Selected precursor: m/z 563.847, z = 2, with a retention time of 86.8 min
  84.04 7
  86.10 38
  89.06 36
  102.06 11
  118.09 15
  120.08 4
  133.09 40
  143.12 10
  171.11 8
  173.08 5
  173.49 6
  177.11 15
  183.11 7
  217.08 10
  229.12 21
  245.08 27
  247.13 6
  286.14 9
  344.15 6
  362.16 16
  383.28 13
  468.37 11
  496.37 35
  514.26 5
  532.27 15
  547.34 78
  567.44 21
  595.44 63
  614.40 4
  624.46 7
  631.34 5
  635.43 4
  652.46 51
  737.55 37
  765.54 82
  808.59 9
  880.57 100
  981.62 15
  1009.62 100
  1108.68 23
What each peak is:
  84.04 immonium E-H2O
  86.10 immonium L/I
  102.06 immonium E
  118.09 y1+
  143.12 int(GI-CO)
  171.11 int(GI)
  217.08 int(DE-CO)
  229.12 y2-H2O+
  245.08 int(DE)
  247.13 y2+
  286.14 int(GID)
  344.15 y3-H2O+
  362.16 y3+
  383.28 b3+
  468.37 a4+
  496.37 b4+
  514.26 y5-H2O+
  532.27 y5+
  567.44 a5+
  595.44 b5+
  624.46 a6+
  631.34 y6+
  635.43 b6-NH3+
  652.46 b6+
  737.55 a7+
  765.54 b7+
  880.57 b8+
  981.62 a9+
  1009.62 b9+
Likeliest peptide: RLLLVGIDEV, probability 99%
Modifications: none | Molecular formula: C51H91N13O15 | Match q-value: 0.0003 | Organism: Homo sapiens | Neutral mass: 1125.679 Da | Order not fixed by the main ion series: R1-L3

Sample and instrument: The sample material stems from Homo sapiens. Experimental condition: run type: fraction series; strain: SK-N-MC expressing HLA-A*02:01; material: cells; health: Ewing sarcoma; treatment: untreated; extract: HLA class I peptides (bb7.2 immunoprecipitation); fraction: 3. The peptides were measured without protease digestion. Mass spectrometer: Orbitrap Fusion.